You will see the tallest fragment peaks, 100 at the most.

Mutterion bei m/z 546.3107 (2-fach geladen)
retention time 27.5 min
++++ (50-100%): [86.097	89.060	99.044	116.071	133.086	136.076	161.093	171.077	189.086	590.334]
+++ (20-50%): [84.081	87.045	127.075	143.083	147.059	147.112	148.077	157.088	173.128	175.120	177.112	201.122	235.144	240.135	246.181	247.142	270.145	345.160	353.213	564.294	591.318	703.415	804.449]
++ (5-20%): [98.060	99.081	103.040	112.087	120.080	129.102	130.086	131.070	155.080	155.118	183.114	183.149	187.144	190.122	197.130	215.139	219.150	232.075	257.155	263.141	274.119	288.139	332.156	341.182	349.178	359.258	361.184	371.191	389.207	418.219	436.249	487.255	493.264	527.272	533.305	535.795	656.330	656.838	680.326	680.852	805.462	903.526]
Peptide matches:
* TSSLLAC[+71.0371]VVK, likely
Observed mass: 1090.607 Da
Matched peaks: 84.081 -> imm. K-17 | 86.097 -> imm. L/I | 129.102 -> y1-18 | 130.086 -> y1-17 | 147.112 -> y1 | 161.093 -> a2 | 171.077 -> b2-18 | 189.086 -> b2 | 246.181 -> y2 | 345.160 -> internal AC[+71.0371]V | 371.191 -> b4-18 | 389.207 -> b4 | 590.334 -> y5 | 703.415 -> y6 | 903.526 -> y8

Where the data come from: The sample comes from Mus musculus. Experimental condition: material: cerebral cortex; genotype: 14-3-3θ S232A knock-in; sex: female; time: 3 months of age; extract: anti-14-3-3θ immunoprecipitation. Digestion: trypsin. Measured on LTQ Orbitrap Velos (HCD).